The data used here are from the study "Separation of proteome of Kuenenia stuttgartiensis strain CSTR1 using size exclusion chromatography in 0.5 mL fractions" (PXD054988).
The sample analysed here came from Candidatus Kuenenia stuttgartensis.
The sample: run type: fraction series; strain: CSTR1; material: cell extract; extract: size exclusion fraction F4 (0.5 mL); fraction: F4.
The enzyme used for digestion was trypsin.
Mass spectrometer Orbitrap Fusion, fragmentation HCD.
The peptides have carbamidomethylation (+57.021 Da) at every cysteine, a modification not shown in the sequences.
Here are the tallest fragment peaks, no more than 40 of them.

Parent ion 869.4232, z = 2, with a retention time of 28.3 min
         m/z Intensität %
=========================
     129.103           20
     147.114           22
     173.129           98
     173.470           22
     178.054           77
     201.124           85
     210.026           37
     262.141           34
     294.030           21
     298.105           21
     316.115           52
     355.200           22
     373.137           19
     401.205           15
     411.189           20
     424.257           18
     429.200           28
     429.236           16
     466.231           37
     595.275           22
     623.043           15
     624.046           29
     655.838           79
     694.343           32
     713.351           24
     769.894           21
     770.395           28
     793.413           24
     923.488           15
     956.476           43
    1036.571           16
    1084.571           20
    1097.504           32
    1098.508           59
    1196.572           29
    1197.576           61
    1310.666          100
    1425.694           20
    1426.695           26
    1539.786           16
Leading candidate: EGEIIVFDDETLTEK
Certainty: highly likely
PTMs: none; Monoisotopic mass: 1736.8356 Da; Error: -2.2 ppm; Backbone bonds with an ion: 5 of 14; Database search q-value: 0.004; From protein: Strongly similar to cd1 nitrite reductase NirS (nirS, Q1Q4F5); Residues: 582-596; Protein's organism: Kuenenia stuttgartiensis; Precursor neutral mass: 1736.832 Da; Order not shown by the fragments: E1-E3, F7-E14
Peak labels: 129.10 is y1-H2O, 147.11 is y1, 298.11 is b3-H2O, 316.12 is b3, 401.21 is a4, 411.19 is b4-H2O, 429.20 is b4, 1097.50 is y9, 1196.57 is y10